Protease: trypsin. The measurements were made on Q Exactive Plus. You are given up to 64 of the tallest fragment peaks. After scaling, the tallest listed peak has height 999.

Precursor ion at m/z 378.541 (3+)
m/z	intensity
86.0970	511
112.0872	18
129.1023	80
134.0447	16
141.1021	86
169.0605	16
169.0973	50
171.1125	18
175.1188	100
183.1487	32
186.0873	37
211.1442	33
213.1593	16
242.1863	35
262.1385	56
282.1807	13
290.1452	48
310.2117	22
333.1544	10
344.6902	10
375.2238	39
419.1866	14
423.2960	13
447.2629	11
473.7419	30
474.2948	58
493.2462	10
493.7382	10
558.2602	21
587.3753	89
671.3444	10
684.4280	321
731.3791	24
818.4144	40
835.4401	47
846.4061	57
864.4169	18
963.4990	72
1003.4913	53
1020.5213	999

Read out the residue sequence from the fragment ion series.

Given a precursor m/z of 378.541 and a charge of 3+, the neutral mass equals 1132.601 Da.

Reading from the C-terminal end, the y series starts at water plus a proton (19.018):
y1 175.1188: +156.1010 = R
y2 290.1452: +115.0264 = D
y3 419.1866: +129.0414 = E
y ion 835.4401: +416.2535 = a gap that this step does not resolve
y ion 963.4990: +128.0589 = Q
y ion 1020.5213: +57.0223 = G
Spacing between the final y ion and MH+: 113.09 = L/I

The steps fix LGQ{416.2535}EDR, where a mass stands for residues that they leave open. L is written for L/I.

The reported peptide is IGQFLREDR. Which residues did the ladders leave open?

FLR weighs 416.254, for the gap of 416.2535.
Its calculated mass is 1132.599 Da, and the precursor gives 1132.601.

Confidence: 99%
Matched peaks:
immonium L/I: 86.0970
immonium R-NH3: 112.0872
b2+: 171.1125
y1+: 175.1188
int GQ: 186.0873
y2+: 290.1452
int GQF: 333.1544
y5++: 344.6902
y3+: 419.1866
y7-NH3++: 473.7419
y4-NH3+: 558.2602
y5-NH3+: 671.3444
y6-NH3+: 818.4144
y6+: 835.4401
y7+: 963.4990
y8-NH3+: 1003.4913
y8+: 1020.5213